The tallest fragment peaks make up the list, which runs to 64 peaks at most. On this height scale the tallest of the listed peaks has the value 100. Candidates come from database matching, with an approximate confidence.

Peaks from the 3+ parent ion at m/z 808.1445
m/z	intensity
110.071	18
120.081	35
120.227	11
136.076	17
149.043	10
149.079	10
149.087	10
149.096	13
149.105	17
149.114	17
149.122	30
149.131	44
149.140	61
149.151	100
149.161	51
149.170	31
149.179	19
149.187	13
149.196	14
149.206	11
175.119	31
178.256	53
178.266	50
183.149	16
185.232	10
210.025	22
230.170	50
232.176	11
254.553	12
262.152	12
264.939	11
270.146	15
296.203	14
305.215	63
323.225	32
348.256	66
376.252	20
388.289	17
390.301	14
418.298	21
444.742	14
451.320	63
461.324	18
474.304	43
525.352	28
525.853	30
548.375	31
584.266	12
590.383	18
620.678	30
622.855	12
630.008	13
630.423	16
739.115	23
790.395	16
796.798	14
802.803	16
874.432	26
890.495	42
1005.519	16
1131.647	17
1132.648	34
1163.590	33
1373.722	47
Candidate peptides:
  (tmtpro)-ALK(tmtpro)QPLSADTLSDVLSR: 99%
Modified residues: a TMTpro tag on the N-terminus and a TMTpro tag on K3; Monoisotopic mass: 2421.4088 Da; Precursor mass error: +1.2 ppm; Explained intensity: 28%; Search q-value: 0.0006; Species: Mus musculus; Order not fixed by the main ion series: L2-K3, P5-L6, S7-A8, T10-D13, V14-L15
Labelled peaks: y1 (175.119), y2 (262.152), intact tag (305.215), a1 (348.256), b1 (376.252), b3^2 (461.324), y4 (474.304), b4^2 (525.352), b4^2 13C (525.853), b6^2 (630.423), y8 (890.495), y9 (1005.519), y11 (1163.590), y13 (1373.722)

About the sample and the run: Taxonomy: Mus musculus. Sample conditions: material: heart. Enzymatic digestion was performed using trypsin. Acquired on Orbitrap Fusion Lumos with HCD.